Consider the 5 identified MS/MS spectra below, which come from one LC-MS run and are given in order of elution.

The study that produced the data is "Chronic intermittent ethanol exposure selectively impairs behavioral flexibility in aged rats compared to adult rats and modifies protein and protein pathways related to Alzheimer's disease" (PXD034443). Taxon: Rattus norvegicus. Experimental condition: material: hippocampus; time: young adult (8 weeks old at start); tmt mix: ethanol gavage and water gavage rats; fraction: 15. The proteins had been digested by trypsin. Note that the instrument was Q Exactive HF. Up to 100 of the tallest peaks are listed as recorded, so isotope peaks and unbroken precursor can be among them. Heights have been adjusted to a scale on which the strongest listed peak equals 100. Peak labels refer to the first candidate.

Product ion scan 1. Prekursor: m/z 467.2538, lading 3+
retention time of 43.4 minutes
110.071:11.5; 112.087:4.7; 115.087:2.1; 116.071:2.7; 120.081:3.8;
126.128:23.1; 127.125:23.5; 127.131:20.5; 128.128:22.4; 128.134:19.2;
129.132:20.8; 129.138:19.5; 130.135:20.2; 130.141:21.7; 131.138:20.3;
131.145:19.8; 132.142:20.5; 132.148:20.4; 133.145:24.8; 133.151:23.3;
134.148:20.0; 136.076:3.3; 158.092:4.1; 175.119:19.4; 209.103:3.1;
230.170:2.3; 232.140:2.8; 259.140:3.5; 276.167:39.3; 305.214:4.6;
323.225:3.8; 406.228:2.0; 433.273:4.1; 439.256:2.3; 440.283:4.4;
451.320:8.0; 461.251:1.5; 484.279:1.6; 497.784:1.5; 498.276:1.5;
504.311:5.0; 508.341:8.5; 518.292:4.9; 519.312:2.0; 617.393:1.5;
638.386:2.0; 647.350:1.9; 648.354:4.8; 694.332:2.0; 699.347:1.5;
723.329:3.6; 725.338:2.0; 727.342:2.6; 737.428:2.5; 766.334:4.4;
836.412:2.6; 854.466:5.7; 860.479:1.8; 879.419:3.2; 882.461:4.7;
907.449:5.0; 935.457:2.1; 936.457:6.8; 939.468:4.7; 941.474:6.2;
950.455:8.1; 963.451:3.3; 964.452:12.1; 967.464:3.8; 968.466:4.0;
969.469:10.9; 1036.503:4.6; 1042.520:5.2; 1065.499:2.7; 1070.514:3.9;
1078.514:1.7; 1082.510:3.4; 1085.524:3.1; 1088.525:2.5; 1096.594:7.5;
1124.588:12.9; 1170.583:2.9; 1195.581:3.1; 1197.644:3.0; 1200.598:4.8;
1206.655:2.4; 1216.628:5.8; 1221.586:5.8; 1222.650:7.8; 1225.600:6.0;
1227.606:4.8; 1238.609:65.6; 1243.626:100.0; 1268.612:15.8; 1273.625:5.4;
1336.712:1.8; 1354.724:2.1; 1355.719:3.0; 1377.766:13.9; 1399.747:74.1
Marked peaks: precursor 1399.747, y2 276.167, reporter ion 133.145, reporter ion 127.125, reporter ion 133.151, reporter ion 126.128, reporter ion 128.128, reporter ion 130.141, reporter ion 129.132, reporter ion 127.131, reporter ion 132.142, reporter ion 132.148, reporter ion 131.138, reporter ion 130.135, reporter ion 134.148, reporter ion 131.145, reporter ion 129.138, y1 175.119, reporter ion 128.134, b7 1124.588, y8-17 950.455, a7 1096.594, a5 854.466, b2 504.311, y4 518.292, b5 882.461, R-17 immonium 112.087, whole tag 305.214, y6-17 766.334, y1-17 158.092, b1 433.273, y2-17 259.140, y7-17 879.419, precursor-18(3+) 461.251, b3 617.393
Top hit: [TMTpro]-QALNEIETR with a sodium ion in place of a proton (+21.982 Da); the site is not settled
Probability correct: 90%

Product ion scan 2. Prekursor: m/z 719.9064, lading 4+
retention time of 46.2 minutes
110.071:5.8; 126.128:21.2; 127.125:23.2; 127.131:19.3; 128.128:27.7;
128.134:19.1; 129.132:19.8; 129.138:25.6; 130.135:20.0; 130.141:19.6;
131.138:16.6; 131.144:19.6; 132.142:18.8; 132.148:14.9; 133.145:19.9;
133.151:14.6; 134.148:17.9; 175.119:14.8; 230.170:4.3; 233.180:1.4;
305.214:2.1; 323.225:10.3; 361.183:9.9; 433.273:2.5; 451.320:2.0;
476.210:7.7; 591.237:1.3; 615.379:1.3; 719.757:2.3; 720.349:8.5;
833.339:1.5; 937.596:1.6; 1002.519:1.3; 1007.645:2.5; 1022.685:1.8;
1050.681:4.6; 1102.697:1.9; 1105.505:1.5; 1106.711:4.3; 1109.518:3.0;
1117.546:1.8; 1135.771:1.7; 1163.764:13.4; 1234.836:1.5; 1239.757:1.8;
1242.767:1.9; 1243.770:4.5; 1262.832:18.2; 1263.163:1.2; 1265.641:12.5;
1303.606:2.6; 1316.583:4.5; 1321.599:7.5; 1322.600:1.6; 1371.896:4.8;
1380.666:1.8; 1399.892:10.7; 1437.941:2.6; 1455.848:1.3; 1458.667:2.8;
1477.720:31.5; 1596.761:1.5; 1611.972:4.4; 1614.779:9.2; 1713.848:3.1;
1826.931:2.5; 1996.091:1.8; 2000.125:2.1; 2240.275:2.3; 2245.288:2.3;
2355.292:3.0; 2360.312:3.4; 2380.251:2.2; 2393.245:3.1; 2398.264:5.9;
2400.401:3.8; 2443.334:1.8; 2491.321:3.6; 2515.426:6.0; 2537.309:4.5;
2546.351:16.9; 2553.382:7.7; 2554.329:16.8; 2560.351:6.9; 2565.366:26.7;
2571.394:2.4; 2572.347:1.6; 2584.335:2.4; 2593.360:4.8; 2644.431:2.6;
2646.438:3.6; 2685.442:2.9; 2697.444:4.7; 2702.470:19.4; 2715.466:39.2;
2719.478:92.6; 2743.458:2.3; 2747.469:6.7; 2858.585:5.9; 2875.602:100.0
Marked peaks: y10 1477.720, reporter ion 128.128, reporter ion 129.138, reporter ion 127.125, reporter ion 126.128, reporter ion 130.135, reporter ion 133.145, reporter ion 129.132, reporter ion 130.141, reporter ion 131.144, reporter ion 127.131, reporter ion 128.134, reporter ion 132.142, reporter ion 134.148, reporter ion 131.138, reporter ion 132.148, y1 175.119, reporter ion 133.151, y8 1265.641, y3 361.183, y11 1614.779, y4 476.210, H immonium 110.071, y12 1713.848, y13 1826.931, whole tag 305.214, y9 1380.666, y7 833.339, y11-18 1596.761, y5 591.237
Top hit: [TMTpro]-FRQLSILVHPDK[TMTpro]NQDDADR with an M+1 precursor
Probability correct: 90%

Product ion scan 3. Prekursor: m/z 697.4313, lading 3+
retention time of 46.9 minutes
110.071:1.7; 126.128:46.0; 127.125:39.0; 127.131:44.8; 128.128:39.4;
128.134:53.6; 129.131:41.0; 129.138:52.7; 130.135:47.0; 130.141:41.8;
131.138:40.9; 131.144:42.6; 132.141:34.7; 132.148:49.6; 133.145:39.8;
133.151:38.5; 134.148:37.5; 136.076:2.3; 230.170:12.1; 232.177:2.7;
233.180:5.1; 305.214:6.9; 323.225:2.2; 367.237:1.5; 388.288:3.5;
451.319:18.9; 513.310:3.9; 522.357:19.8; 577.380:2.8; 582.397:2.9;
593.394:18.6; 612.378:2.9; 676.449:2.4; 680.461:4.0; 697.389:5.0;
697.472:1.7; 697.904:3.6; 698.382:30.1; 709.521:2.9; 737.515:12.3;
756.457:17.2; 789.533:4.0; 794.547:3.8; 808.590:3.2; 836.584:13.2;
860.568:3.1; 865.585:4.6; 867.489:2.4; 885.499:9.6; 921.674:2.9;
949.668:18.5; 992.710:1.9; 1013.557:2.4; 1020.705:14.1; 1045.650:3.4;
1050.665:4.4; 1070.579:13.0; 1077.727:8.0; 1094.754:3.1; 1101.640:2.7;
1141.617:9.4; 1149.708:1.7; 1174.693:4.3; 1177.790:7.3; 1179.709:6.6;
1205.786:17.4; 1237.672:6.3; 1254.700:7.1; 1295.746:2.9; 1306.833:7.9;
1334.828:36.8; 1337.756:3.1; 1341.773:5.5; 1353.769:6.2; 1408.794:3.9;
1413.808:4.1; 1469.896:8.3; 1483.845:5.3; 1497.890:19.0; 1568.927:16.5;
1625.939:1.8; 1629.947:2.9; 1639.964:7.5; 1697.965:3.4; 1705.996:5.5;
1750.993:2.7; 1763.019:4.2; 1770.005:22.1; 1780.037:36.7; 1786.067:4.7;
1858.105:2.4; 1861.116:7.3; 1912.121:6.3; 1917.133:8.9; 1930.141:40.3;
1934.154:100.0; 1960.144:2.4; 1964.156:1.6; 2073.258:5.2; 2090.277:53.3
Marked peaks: reporter ion 128.134, precursor 2090.277, reporter ion 129.138, reporter ion 132.148, reporter ion 130.135, reporter ion 126.128, reporter ion 127.131, reporter ion 131.144, reporter ion 130.141, reporter ion 129.131, reporter ion 131.138, reporter ion 133.145, reporter ion 128.128, reporter ion 127.125, reporter ion 133.151, reporter ion 134.148, b7 1334.828, reporter ion 132.141, y2 522.357, b8 1497.890, y1 451.319, y3 593.394, b3 949.668, b6 1205.786, y4 756.457, b9 1568.927, b4 1020.705, b2 836.584, y7 1070.579, b1 737.515, y5 885.499, y8 1141.617, a8 1469.896, b5 1077.727, a7 1306.833, b10 1639.964, a6 1177.790, y9 1254.700, whole tag 305.214, y9-17 1237.672, y10 1353.769, a2 808.590, a3 921.674, a1 709.521, y6 1013.557, y5-18 867.489, Y immonium 136.076, a4 992.710
Top hit: [TMTpro]-K[TMTpro]VLAGQEYAAK[TMTpro]
Probability correct: 99%
Precursor mass error: +0.2 ppm

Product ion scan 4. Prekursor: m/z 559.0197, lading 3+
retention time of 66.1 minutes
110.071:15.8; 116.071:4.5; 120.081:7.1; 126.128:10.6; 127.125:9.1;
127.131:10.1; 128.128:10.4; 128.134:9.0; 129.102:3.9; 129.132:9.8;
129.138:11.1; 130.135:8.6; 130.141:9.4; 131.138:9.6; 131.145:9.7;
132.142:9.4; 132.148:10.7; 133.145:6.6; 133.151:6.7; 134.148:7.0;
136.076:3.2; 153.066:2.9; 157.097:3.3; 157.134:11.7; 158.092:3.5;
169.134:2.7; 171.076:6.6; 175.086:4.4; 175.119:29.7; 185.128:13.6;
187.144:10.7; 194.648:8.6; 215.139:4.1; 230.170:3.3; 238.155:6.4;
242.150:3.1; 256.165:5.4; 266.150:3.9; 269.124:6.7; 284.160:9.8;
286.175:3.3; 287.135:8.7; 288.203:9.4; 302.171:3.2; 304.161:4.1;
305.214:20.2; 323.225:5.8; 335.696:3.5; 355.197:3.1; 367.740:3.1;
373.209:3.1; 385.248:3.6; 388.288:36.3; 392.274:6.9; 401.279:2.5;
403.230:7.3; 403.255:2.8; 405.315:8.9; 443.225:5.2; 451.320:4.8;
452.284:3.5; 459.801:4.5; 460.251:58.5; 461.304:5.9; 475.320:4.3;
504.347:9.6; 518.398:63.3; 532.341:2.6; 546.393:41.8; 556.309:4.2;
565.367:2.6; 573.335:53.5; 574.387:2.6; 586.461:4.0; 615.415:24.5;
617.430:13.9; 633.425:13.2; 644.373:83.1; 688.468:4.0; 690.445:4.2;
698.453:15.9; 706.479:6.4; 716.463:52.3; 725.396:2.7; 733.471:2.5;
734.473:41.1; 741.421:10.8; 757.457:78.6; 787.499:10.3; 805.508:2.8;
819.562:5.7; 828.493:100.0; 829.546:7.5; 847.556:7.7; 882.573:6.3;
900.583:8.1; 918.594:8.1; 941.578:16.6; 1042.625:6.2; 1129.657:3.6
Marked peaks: y8 828.493, y6 644.373, y7 757.457, a2 518.398, y4 460.251, y5 573.335, b4-18 716.463, b2 546.393, b4 734.473, y1 175.119, b3-18 615.415, whole tag 305.214, y9 941.578, internal IA 185.128, b3 633.425, internal IA-28 157.134, reporter ion 129.138, reporter ion 132.148, internal TI-28 187.144, reporter ion 126.128, reporter ion 128.128, reporter ion 127.131, reporter ion 129.132, internal LST-18 284.160, reporter ion 131.145, reporter ion 131.138, reporter ion 130.141, reporter ion 132.142, reporter ion 127.125, reporter ion 128.134, a1 405.315, y2-17 287.135, reporter ion 130.135, b6-18 900.583, b6 918.594, b5 847.556, b5-18 829.546, y3 403.230, reporter ion 134.148, reporter ion 133.151, reporter ion 133.145, a4 706.479, y10 1042.625, a5 819.562, internal ALA 256.165, y4-17 443.225, b6(2+) 459.801, y5-17 556.309, internal TI 215.139, y2 304.161, internal GV-28 129.102, y11 1129.657, y1-17 158.092, internal TIA 286.175, internal GV 157.097, internal LST 302.171, b4(2+) 367.740, internal STIA 373.209, internal ALG 242.150
Top hit: K[TMTpro]LSTIALALGVER
Probability correct: 95%
Precursor mass error: +0.5 ppm

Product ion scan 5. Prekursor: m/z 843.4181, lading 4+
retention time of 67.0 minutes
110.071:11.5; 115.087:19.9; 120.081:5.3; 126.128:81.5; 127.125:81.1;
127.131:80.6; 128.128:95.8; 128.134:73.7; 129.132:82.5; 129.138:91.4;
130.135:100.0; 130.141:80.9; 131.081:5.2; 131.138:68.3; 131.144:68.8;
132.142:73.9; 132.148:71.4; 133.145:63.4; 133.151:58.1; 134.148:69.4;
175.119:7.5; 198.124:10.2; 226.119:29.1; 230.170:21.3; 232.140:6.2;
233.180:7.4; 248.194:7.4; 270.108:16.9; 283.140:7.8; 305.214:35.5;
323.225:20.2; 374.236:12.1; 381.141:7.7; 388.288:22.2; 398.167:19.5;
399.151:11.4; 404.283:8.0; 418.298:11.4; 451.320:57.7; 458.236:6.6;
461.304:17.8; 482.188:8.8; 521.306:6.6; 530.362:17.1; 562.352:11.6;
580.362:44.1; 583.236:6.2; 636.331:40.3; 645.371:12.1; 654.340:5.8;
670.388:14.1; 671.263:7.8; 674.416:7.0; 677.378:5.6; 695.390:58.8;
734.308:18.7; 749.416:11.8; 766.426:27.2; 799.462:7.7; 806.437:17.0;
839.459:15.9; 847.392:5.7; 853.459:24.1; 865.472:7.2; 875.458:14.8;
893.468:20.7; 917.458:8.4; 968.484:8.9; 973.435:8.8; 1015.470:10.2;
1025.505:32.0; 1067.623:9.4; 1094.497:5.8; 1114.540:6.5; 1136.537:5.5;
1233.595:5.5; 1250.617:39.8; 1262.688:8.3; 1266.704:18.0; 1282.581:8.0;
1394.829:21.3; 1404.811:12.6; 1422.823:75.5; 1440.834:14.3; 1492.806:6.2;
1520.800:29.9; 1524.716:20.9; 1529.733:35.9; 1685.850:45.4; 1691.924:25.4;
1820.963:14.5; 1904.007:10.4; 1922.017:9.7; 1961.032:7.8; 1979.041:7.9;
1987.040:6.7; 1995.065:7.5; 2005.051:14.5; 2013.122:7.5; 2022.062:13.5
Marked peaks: reporter ion 130.135, reporter ion 128.128, reporter ion 129.138, reporter ion 129.132, reporter ion 126.128, reporter ion 127.125, reporter ion 130.141, reporter ion 127.131, b8-98 1422.823, reporter ion 132.142, reporter ion 128.134, reporter ion 132.148, reporter ion 134.148, reporter ion 131.144, reporter ion 131.138, reporter ion 133.145, y3 695.390, reporter ion 133.151, y1 451.320, y2 580.362, b3-98 636.331, y9 1250.617, whole tag 305.214, y7 1025.505, b8 1520.800, internal PQ 226.119, y4 766.426, b11-98 1691.924, y5 853.459, b6-98 893.468, internal PQGD 398.167, b3 734.308, internal PK[TMTpro] 530.362, b5-98 806.437, internal PGD 270.108, b12-98 1820.963, b4-98 749.416, y2-18 562.352, internal PGDE 399.151, internal PQ-28 198.124, b13-98 1922.017, y6 968.484, b6-18 973.435, internal PQG 283.140, internal PK[TMTpro]PGD 799.462, internal GSPK[TMTpro] 674.416, b2-98 521.306, a8 1492.806, b4 847.392, y3-18 677.378, y9-17 1233.595, y8-17 1136.537, F immonium 120.081
Top hit: [TMTpro]-S[Phospho]FDLGSPK[TMTpro]PGDETTPQGDSADEK[TMTpro]
Probability correct: 98%
Precursor mass error: -0.1 ppm